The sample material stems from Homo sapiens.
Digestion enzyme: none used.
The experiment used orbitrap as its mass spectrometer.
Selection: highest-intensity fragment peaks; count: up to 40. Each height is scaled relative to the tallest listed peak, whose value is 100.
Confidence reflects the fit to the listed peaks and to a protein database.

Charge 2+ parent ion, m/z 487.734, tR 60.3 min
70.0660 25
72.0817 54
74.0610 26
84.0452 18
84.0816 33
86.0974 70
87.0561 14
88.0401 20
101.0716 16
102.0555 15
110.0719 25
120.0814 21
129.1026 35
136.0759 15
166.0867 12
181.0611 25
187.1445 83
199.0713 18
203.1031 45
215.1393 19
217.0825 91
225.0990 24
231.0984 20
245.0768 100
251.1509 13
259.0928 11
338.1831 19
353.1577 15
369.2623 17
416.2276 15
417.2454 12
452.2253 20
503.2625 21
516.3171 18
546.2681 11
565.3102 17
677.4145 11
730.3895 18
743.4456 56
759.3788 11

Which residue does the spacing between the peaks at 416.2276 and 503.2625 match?
A difference of 87.0349 is observed; it matches serine (S), residue mass 87.0320.

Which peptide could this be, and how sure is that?
DEVQSHIF, probability 0.98

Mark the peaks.
245.0768 (b2); 217.0825 (a2); 86.0974 (immonium L/I); 72.0817 (immonium V); 110.0719 (immonium H); 225.0990 (int. SH); 503.2625 (y4); 120.0814 (immonium F); 452.2253 (int. VQSH); 88.0401 (a1); 338.1831 (int. SHI); 84.0452 (immonium E-H2O); 730.3895 (y6); 101.0716 (immonium Q); 416.2276 (y3); 102.0555 (immonium E); 353.1577 (int. QSH); 251.1509 (int. HI); 166.0867 (y1)

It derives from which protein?
Probable phospholipid-transporting ATPase IIA (ATP9A, O75110), residues 419 to 426.

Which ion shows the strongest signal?
m/z 245.0768 represents b2, namely the first 2 residues (DE), charge 1+.